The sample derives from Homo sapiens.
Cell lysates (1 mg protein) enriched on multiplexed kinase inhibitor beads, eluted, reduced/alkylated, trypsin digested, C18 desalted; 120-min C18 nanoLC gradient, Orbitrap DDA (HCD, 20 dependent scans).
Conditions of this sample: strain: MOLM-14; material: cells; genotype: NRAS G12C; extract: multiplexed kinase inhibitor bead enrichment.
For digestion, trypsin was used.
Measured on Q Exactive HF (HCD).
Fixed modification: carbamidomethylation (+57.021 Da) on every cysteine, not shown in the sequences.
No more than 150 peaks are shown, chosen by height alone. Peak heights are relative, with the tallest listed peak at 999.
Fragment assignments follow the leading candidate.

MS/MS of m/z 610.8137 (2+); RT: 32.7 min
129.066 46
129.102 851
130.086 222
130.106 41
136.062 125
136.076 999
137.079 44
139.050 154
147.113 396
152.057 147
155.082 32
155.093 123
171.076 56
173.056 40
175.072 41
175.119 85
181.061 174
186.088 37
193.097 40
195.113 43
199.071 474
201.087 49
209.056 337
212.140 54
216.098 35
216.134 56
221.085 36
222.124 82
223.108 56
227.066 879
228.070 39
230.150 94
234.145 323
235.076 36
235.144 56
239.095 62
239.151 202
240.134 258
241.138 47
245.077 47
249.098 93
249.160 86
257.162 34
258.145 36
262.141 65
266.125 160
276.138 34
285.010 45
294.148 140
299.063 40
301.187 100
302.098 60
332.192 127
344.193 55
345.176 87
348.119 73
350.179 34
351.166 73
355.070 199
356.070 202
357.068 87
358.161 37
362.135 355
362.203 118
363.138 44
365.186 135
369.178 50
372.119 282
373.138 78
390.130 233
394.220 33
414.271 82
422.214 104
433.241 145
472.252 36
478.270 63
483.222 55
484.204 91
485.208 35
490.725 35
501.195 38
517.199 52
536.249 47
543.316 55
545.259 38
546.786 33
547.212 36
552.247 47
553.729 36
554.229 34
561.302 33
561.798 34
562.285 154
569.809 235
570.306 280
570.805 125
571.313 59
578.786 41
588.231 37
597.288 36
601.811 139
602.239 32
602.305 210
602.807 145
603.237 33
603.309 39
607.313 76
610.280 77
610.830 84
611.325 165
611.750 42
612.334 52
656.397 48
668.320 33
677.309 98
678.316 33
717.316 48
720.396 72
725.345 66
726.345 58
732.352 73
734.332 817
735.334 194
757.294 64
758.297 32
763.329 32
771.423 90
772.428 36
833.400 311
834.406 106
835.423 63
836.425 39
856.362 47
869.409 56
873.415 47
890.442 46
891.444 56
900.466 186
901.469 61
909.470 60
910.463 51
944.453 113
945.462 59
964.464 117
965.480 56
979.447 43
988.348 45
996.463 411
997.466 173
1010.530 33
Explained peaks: 129.102 -> y1-18, 147.113 -> y1, 240.134 -> b2-17, 130.086 -> y1-17, 602.305 -> p-17(2+), 239.151 -> b2-18, 900.466 -> y8-64, 602.807 -> p-17(2+) isotope, 294.148 -> y2, 601.811 -> p-18(2+), 365.186 -> y3, 964.464 -> y8, 301.187 -> y3-64, 230.150 -> y2-64, 484.204 -> b4-17, 771.423 -> y7-64, 414.271 -> y4-64, 607.313 -> y5, 720.396 -> y6, 725.345 -> b6-18, 835.423 -> y7, 478.270 -> y4, 901.469 -> y8-64 isotope, 909.470 -> b8-18, 726.345 -> b6-18 isotope, 543.316 -> y5-64, 483.222 -> b4-18, 369.178 -> b3-17, 656.397 -> y6-64, 241.138 -> b2-17 isotope, 130.106 -> y1-18 isotope, 603.309 -> p-17(2+) 2nd isotope, 836.425 -> y7 isotope, 772.428 -> y7-64 isotope, 597.288 -> b5-17, 485.208 -> b4-17 isotope, 257.162 -> b2, 276.138 -> y2-18, 546.786 -> y9(2+)
Leading candidate: QKEDLELAM[Oxidation]K
Assignment confidence: confident, 99%
Elemental formula: C51H89N13O19S | Theoretical neutral mass: 1219.6118 Da | Intensity explained: 26% | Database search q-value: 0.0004 | Protein: Serine/threonine-protein kinase 10 (STK10, O94804) | Protein positions: 702-711 | Taxon: Homo sapiens | Neutral mass: 1219.613 Da | Order not shown by the fragments: none